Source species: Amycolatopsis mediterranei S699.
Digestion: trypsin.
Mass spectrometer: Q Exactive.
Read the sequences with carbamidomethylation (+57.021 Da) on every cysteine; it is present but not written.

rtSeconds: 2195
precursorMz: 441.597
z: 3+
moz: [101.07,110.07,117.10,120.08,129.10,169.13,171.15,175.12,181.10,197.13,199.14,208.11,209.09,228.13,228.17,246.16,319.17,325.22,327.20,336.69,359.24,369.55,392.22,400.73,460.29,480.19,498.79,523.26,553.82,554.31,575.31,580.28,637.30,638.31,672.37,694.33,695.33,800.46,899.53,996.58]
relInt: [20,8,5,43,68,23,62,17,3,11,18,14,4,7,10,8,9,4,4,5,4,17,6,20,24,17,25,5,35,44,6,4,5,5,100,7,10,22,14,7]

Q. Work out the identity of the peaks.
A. 175.12 = y1 +R, 246.16 = y2 +A, 359.24 = y3 +I, 460.29 = y4 +T, 575.31 = y5 +D, 672.37 = y6 +P, 336.69 = y6²⁺, 800.46 = y7 +K, 400.73 = y7²⁺, 899.53 = y8 +V, 996.58 = y9 +P, 498.79 = y9²⁺, 199.14 = b2 +VV, 327.20 = b3 +Q, 392.22 = y7-NH3²⁺, 553.82 = y10-H2O²⁺, 554.31 = y10-NH3²⁺, 171.15 = a2, 169.13 = internal-PV-CO, 197.13 = internal-PV, 228.13 = internal-VQ, 228.17 = internal-VK, 325.22 = internal-PVK, 101.07 = imm Q

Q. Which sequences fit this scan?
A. VVQPVKPDTIAR
Confidence in the match: 99%

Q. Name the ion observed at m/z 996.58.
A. Peak at m/z 996.58, assigned y9: the last 9 residues (PVKPDTIAR), charge 1+.

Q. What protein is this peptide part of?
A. Threonine synthase (RAM_34305, A0A9R0P324), residues 299 to 310.

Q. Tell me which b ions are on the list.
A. b2 and b3.